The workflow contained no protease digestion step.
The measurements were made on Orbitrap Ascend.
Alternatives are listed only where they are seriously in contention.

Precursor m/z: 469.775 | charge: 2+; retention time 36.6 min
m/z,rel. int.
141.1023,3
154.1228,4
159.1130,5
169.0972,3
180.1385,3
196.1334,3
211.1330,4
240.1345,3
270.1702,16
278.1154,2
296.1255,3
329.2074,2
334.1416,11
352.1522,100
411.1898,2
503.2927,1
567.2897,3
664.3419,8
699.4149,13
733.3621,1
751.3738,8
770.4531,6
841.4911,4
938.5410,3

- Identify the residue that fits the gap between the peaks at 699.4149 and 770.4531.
  Measured gap 71.0382 versus residue mass 71.0371: a match to alanine (A).

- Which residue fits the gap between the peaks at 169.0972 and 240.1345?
  Delta = 71.0373; match: alanine (A) (residue mass 71.0371).

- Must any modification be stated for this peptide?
  No, none to report.

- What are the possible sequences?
  PAAPVSIQR [0.99]

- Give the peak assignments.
  503.2927,y4
699.4149,y6
770.4531,y7
841.4911,y8
169.0972,b2
240.1345,b3
141.1023,a2
938.5410,prec

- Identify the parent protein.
  LIM and SH3 domain protein 1 (LASP1, Q14847), residues 189 to 197.

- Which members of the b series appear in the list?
  b2 and b3.

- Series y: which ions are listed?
  y4, y6, y7 and y8.